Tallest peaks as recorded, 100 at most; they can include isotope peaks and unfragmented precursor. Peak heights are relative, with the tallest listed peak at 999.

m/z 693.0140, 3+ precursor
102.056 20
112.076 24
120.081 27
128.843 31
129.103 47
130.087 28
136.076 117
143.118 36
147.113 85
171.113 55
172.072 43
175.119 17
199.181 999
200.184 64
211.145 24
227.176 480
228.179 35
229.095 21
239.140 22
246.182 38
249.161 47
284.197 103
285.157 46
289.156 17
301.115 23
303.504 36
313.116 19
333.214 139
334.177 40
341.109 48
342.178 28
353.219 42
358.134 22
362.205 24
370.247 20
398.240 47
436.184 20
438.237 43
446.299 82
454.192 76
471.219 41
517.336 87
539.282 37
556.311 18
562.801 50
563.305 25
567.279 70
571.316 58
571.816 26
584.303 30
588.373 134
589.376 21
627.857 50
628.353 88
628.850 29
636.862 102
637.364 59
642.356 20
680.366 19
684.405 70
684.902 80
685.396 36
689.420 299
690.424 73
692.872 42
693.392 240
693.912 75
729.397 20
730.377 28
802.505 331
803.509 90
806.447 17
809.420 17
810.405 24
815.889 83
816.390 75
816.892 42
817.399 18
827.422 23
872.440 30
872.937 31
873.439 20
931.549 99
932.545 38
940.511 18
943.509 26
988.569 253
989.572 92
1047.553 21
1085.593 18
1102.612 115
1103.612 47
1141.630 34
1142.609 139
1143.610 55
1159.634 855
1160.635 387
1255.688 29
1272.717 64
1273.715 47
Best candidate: VAYIGDGNNMVHSLMIGASK, fairly confident, 90%
Mods: none
Molecular formula: C89H145N25O28S2
Mass error: +3.3 ppm
Intensity explained: 9%
Cleavages seen: 7 of 19
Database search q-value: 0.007
Protein: Ornithine carbamoyltransferase (argF, A0ABT6TU46)
Location: 168-187
Precursor neutral mass: 2076.020 Da
Order not fixed by the main ion series: V1-A2, G5-V11, S13-I16, G17-S19
What each peak is: 129.103 y1-H2O; 130.087 y1-NH3; 136.076 imm Y; 143.118 a2; 147.113 y1; 171.113 b2; 334.177 b3; 362.205 y4; 806.447 y8; 815.889 y16++; 816.390 y16++ iso1; 816.892 y16++ iso2; 817.399 y16++ iso3; 872.440 y17++; 872.937 y17++ iso1; 873.439 y17++ iso2; 943.509 y9

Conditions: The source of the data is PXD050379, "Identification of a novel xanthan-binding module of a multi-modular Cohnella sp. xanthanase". Sampled organism(s): Cohnella sp. Sample details: strain: 56 VKM B-36720; genome: JAZDQE000000000; material: culture supernatant (secretome); extract: in-gel tryptic digest. Digestion enzyme: trypsin. Setup: Q Exactive HF, HCD.